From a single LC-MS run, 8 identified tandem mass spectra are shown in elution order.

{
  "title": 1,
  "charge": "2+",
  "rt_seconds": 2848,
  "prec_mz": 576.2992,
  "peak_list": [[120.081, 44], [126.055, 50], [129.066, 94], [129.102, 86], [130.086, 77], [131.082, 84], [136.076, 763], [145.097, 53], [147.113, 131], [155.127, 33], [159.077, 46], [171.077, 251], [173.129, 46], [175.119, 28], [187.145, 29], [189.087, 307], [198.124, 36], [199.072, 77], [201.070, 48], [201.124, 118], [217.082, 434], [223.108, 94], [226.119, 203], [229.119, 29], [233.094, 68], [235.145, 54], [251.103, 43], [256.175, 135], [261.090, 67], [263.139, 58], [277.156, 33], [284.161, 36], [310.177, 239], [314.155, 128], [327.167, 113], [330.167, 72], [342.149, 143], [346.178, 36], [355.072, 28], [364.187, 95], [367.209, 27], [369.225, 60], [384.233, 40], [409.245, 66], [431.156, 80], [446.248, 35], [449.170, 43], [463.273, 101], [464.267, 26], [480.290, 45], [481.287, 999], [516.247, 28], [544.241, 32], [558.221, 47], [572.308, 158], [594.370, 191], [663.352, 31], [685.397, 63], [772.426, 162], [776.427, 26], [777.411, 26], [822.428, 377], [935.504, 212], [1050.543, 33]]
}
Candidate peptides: {"TDIC[+125.0477]IPQTK[+8.0142]": 0.90}
Protein: Calmegin (CLGN, O14967)
Position in protein: 508-516
Explained peaks: 155.13 -> y1 | 256.18 -> y2 | 384.23 -> y3 | 481.29 -> y4 | 594.37 -> y5 | 822.43 -> y6 | 935.50 -> y7 | 1050.54 -> y8 | 217.08 -> b2 | 330.17 -> b3 | 558.22 -> b4 | 367.21 -> y3-NH3 | 463.27 -> y4-H2O | 199.07 -> b2-H2O | 189.09 -> a2 | 198.12 -> int PQ-CO | 201.12 -> int DI-CO | 226.12 -> int PQ | 229.12 -> int DI | 314.16 -> int IC[+125.0477]-CO | 327.17 -> int PQT | 342.15 -> int IC[+125.0477]

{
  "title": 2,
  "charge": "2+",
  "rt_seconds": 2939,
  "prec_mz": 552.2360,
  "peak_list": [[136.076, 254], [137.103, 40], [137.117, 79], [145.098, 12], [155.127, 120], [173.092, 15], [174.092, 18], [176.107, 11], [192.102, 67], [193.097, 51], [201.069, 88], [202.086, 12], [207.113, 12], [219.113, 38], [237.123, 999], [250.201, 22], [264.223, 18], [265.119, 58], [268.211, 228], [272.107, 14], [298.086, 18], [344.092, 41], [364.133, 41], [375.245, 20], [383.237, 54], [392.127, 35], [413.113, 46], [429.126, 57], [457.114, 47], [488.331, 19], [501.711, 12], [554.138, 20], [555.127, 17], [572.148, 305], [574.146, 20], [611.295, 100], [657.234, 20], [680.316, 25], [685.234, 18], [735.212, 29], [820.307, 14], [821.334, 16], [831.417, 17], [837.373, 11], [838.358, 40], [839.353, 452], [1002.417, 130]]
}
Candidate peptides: {"TYC[+125.0477]C[+125.0477]DLK[+8.0142]": 0.90}
Protein: Mitochondrial carrier homolog 2 (MTCH2, Q9Y6C9)
Position in protein: 294-300
Explained peaks: 155.13 -> y1 | 268.21 -> y2 | 383.24 -> y3 | 611.30 -> y4 | 839.35 -> y5 | 1002.42 -> y6 | 501.71 -> y6^2+ | 265.12 -> b2 | 137.12 -> y1-H2O | 250.20 -> y2-H2O | 821.33 -> y5-H2O | 237.12 -> a2 | 344.09 -> int C[+125.0477]D | 364.13 -> int YC[+125.0477]-CO | 392.13 -> int YC[+125.0477] | 572.15 -> int C[+125.0477]C[+125.0477]D | 685.23 -> int C[+125.0477]C[+125.0477]DL | 735.21 -> int YC[+125.0477]C[+125.0477]D | 136.08 -> imm(Y)

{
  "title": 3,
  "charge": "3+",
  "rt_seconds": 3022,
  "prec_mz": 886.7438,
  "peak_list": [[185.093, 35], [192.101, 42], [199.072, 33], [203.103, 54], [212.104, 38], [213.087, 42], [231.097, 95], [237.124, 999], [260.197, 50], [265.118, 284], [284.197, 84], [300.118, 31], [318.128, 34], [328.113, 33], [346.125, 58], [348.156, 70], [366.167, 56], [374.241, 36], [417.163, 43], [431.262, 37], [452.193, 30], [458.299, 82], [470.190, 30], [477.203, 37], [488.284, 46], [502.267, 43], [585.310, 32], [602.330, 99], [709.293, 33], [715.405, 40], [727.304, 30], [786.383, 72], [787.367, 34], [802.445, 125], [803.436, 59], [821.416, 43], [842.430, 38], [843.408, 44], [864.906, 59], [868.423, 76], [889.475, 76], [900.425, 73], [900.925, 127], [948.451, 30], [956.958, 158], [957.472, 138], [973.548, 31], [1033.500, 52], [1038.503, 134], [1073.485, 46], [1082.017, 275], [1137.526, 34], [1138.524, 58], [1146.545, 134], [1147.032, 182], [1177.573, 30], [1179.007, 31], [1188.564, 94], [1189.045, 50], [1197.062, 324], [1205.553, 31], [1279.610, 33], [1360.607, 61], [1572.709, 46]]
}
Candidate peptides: {"TYTESYIARPDGDC[+125.0477]ASSLNGGNIK via the M+1 peak": 0.90}
Protein: Zinc finger C2HC domain-containing protein 1A (ZC2HC1A, Q96GY0)
Position in protein: 263-286
Explained peaks: 260.20 -> y2 | 374.24 -> y3 | 431.26 -> y4 | 488.28 -> y5 | 602.33 -> y6 | 715.41 -> y7 | 802.45 -> y8 | 889.48 -> y9 | 1188.56 -> y11 | 1360.61 -> y13 | 1572.71 -> y15 | 864.91 -> y16^2+ | 900.43 -> y17^2+ | 956.96 -> y18^2+ | 1038.50 -> y19^2+ | 1082.02 -> y20^2+ | 1146.55 -> y21^2+ | 1197.06 -> y22^2+ | 265.12 -> b2 | 366.17 -> b3 | 585.31 -> y6-NH3 | 948.45 -> y18-NH3^2+ | 1073.49 -> y20-NH3^2+ | 1137.53 -> y21-H2O^2+ | 348.16 -> b3-H2O | 477.20 -> b4-H2O | 727.30 -> b6-H2O | 1279.61 -> b11-H2O | 237.12 -> a2 | 185.09 -> int PD-CO | 203.10 -> int TE-CO | 213.09 -> int PD | 231.10 -> int TE | 300.12 -> int TES-H2O | 318.13 -> int TES | 900.93 -> y17^2+ 13C

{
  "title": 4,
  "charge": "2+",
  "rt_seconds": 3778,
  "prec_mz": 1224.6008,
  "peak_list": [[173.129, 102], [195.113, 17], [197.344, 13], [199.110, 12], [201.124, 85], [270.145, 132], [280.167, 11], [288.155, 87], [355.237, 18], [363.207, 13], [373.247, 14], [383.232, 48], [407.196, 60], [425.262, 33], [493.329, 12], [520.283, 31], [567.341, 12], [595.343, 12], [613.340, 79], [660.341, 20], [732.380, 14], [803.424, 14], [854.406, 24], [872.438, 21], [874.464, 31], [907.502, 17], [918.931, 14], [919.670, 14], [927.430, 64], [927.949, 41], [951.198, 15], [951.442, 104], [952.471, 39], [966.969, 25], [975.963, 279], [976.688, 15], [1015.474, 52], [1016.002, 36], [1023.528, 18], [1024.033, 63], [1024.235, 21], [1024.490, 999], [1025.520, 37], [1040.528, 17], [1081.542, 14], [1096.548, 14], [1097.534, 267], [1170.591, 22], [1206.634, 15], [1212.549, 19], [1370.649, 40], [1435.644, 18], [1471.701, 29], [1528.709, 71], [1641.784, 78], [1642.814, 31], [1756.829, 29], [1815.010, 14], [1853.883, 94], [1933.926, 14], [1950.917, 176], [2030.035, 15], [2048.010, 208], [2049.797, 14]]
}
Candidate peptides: {"TVSLPPPDLGTGTDGPAGSDTSPFR[Label:13C(6)]": 0.99}
Formula: C99[13C]6H164N28O39
Error: -1.7 ppm
Protein: tRNA (adenine(58)-N(1))-methyltransferase catalytic subunit TRMT61A (TRMT61A, Q96FX7)
Position in protein: 242-266
Explained peaks: 425.26 -> y3 | 613.34 -> y5 | 1040.53 -> y10 | 1097.53 -> y11 | 1212.55 -> y12 | 1370.65 -> y14 | 1471.70 -> y15 | 1528.71 -> y16 | 1641.78 -> y17 | 1756.83 -> y18 | 1853.88 -> y19 | 927.43 -> y19^2+ | 1950.92 -> y20 | 975.96 -> y20^2+ | 1024.49 -> y21^2+ | 201.12 -> b2 | 288.16 -> b3 | 595.34 -> b6 | 854.41 -> y8-H2O | 918.93 -> y19-NH3^2+ | 1933.93 -> y20-NH3 | 966.97 -> y20-H2O^2+ | 1015.47 -> y21-H2O^2+ | 270.15 -> b3-H2O | 383.23 -> b4-H2O | 173.13 -> a2 | 195.11 -> int PP | 407.20 -> int PPPD

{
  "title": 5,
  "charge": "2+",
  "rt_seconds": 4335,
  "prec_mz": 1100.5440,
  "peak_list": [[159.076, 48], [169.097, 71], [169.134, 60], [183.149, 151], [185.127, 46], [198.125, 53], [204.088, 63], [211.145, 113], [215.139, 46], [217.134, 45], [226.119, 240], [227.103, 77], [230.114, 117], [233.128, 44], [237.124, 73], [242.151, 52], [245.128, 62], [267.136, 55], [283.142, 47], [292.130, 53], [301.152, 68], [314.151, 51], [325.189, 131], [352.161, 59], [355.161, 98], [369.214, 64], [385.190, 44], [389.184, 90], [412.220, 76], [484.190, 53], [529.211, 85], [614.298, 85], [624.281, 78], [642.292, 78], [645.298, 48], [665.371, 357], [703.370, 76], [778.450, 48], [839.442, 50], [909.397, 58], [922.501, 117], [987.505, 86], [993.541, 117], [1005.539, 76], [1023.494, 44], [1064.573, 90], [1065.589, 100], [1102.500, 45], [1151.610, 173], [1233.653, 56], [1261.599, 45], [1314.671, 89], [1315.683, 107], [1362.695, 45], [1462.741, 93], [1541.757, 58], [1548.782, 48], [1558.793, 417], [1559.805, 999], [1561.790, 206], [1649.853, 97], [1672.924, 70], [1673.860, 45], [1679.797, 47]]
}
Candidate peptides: {"TGAAC[+125.0477]LPFYSAAGSIPSGVSGR[+6.0201]": 0.90}
Protein: G-rich sequence factor 1 (GRSF1, Q12849)
Position in protein: 25-46
Explained peaks: 325.19 -> y3 | 665.37 -> y7 | 778.45 -> y8 | 922.50 -> y10 | 993.54 -> y11 | 1064.57 -> y12 | 1151.61 -> y13 | 1314.67 -> y14 | 1558.79 -> y16 | 159.08 -> b2 | 230.11 -> b3 | 301.15 -> b4 | 529.21 -> b5 | 642.29 -> b6 | 1541.76 -> y16-NH3 | 283.14 -> b4-H2O | 624.28 -> b6-H2O | 614.30 -> a6 | 1315.68 -> y14 13C

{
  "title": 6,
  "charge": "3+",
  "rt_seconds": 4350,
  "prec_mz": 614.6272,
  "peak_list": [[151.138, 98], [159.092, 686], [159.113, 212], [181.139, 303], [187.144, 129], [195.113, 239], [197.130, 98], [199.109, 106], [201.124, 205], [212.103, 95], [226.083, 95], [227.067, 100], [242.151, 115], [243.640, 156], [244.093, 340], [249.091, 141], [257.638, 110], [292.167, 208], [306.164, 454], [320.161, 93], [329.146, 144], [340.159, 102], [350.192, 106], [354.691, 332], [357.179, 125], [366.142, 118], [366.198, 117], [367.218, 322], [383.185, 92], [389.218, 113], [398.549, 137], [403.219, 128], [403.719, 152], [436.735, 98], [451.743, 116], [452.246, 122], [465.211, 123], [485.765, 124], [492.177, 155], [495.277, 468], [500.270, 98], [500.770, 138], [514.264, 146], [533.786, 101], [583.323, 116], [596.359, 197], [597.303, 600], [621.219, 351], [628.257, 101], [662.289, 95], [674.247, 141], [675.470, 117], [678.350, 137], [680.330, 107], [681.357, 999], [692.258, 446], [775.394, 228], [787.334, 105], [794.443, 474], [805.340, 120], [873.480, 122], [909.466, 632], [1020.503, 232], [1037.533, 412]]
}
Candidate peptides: {"M[Oxidation]TDQEAIQDLWQWR[Label:13C(6)]": 0.99}
Formula: C74[13C]6H118N22O26S
Error: +4.8 ppm
Protein: Nucleophosmin (NPM1, P06748)
Position in protein: 278-291
Explained peaks: 181.14 -> y1 | 367.22 -> y2 | 495.28 -> y3 | 681.36 -> y4 | 794.44 -> y5 | 909.47 -> y6 | 1037.53 -> y7 | 249.09 -> b2 | 492.18 -> b4 | 621.22 -> b5 | 692.26 -> b6 | 805.34 -> b7 | 350.19 -> y2-NH3 | 1020.50 -> y7-NH3 | 628.26 -> b6-CH4SO | 674.25 -> b6-H2O | 787.33 -> b7-H2O | 242.15 -> int IQ | 244.09 -> int DQ | 329.15 -> int QEA | 357.18 -> int IQD | 159.09 -> imm(W)

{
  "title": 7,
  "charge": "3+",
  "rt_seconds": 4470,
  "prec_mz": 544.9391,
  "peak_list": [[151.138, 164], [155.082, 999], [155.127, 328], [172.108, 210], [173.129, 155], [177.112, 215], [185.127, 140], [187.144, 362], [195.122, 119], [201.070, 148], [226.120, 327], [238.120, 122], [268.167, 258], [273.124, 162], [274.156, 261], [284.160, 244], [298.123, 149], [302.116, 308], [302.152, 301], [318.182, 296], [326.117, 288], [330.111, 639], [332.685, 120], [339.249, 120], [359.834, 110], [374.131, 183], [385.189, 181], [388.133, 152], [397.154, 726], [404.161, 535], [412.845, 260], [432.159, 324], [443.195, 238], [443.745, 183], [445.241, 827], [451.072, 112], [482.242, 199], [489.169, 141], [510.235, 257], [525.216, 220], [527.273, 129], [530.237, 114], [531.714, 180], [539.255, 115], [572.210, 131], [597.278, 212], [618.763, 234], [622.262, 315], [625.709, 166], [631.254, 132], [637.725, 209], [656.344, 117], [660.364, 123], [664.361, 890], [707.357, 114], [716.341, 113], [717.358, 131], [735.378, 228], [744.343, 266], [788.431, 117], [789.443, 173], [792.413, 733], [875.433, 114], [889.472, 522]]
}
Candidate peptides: {"TC[+125.0477]LPGFPGAPC[+125.0477]AIK[+8.0142]": 0.90}
Protein: Host cell factor 1 (HCFC1, P51610)
Position in protein: 1885-1898
Explained peaks: 155.13 -> y1 | 339.25 -> y3 | 284.16 -> y4^2+ | 664.36 -> y5 | 332.69 -> y5^2+ | 792.41 -> y7 | 889.47 -> y8 | 445.24 -> y8^2+ | 330.11 -> b2 | 443.20 -> b3 | 597.28 -> b5 | 744.34 -> b6 | 302.12 -> a2 | 539.26 -> prec-NH3^3+ | 226.12 -> int PGA | 268.17 -> int LPG | 302.15 -> int PGF | 397.15 -> int APC[+125.0477]

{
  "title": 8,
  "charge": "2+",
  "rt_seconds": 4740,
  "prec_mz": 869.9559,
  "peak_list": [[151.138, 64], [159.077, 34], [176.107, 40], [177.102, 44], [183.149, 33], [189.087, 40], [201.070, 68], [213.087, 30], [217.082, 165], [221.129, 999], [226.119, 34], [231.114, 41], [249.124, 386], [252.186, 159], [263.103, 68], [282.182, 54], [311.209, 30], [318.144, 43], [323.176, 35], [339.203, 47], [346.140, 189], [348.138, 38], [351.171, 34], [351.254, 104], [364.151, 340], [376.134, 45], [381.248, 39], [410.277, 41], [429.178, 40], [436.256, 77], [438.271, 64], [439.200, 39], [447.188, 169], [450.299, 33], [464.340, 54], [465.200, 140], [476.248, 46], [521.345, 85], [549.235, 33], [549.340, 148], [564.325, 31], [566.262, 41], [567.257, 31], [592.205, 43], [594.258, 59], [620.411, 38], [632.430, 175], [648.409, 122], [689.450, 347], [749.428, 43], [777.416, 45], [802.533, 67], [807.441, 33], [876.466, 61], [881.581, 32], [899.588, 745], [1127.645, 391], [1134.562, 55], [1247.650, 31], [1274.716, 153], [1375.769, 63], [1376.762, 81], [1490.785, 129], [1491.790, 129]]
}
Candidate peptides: {"TFDTFC[+125.0477]PLGPALVTK[+4.0251]": 0.90}
Explained peaks: 151.14 -> y1 | 252.19 -> y2 | 351.25 -> y3 | 464.34 -> y4 | 632.43 -> y6 | 689.45 -> y7 | 802.53 -> y8 | 899.59 -> y9 | 450.30 -> y9^2+ | 1127.65 -> y10 | 564.33 -> y10^2+ | 1274.72 -> y11 | 1375.77 -> y12 | 1490.79 -> y13 | 249.12 -> b2 | 364.15 -> b3 | 465.20 -> b4 | 881.58 -> y9-H2O | 231.11 -> b2-H2O | 346.14 -> b3-H2O | 447.19 -> b4-H2O | 594.26 -> b5-H2O | 221.13 -> a2 | 189.09 -> int DT-CO | 217.08 -> int DT | 226.12 -> int GPA | 263.10 -> int FD | 282.18 -> int PAL | 339.20 -> int LGPA | 348.14 -> int FC[+125.0477]-CO | 376.13 -> int FC[+125.0477] | 381.25 -> int PALV | 436.26 -> int PLGPA | 439.20 -> int C[+125.0477]PL | 549.34 -> int PLGPAL | 592.21 -> int DTFC[+125.0477] | 1376.76 -> y12 13C | 1491.79 -> y13 13C

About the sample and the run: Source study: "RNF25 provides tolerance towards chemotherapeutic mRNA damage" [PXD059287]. The sample comes from Homo sapiens. Conditions of this sample: strain: HAP1; material: cells; dose: 5 µM; time: 4 hours; extract: diGly (ubiquitin remnant) peptide enrichment. The proteins were cleaved with trypsin. Mass spectrometer Q Exactive Plus, fragmentation HCD.